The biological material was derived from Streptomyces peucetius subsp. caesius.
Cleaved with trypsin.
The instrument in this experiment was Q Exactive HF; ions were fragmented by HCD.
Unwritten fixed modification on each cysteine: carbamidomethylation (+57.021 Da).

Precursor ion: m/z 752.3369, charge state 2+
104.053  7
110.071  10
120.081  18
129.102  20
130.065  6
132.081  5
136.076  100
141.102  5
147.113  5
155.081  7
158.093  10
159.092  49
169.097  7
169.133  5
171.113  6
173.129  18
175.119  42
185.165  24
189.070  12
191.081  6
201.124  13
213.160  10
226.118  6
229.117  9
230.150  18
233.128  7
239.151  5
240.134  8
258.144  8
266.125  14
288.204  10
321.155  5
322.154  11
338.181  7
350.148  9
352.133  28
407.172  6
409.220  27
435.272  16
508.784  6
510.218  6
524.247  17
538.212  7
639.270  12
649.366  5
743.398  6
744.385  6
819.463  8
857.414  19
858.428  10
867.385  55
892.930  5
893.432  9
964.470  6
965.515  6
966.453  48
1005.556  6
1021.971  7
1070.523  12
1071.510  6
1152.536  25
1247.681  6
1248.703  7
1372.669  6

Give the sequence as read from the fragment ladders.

In neutral form, the 2+ precursor at m/z 752.3369 has a mass of 1502.659 Da.

We read the y series from the C-terminus, starting from water plus a proton (19.018):
y1 175.119: +156.101 = R
y2 338.181: +163.062 = Y
y3 409.220: +71.039 = A
y4 524.247: +115.027 = D
y5 639.270: +115.023 = D
y7 867.385: +228.115 = tentatively D + L/I, or E + V, order unknown
y8 966.453: +99.068 = V
y9 1152.536: +186.083 = W
From the last y ion up to MH+: 351.13 = an unread stretch

b-ion series, N-terminus onward, starting at 1.007 (a proton):
b2 189.070: +188.063 = tentatively G + M, or S + T, order unknown
b3 352.133: +163.063 = Y
b4 538.212: +186.079 = W

So far the sequence reads [gap 188.063]YWV[gap 228.115]DDAYR, with masses in place of the unread parts.

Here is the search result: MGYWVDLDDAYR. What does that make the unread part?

188.063 = MG (calculated 188.062)
228.115 = DL (calculated 228.111)
Peptide mass: 1502.650 Da (calculated).

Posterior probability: 99%
Peak labels:
104.053	imm M
136.076	imm Y
158.093	y1-NH3
159.092	imm W
175.119	y1
189.070	b2
201.124	int(DL-CO)
229.117	int(DL)
321.155	y2-NH3
322.154	int(YW-CO)
338.181	y2
350.148	int(YW)
352.133	b3
407.172	int(GYW)
409.220	y3
510.218	a4
524.247	y4
538.212	b4
639.270	y5
867.385	y7
966.453	y8
1152.536	y9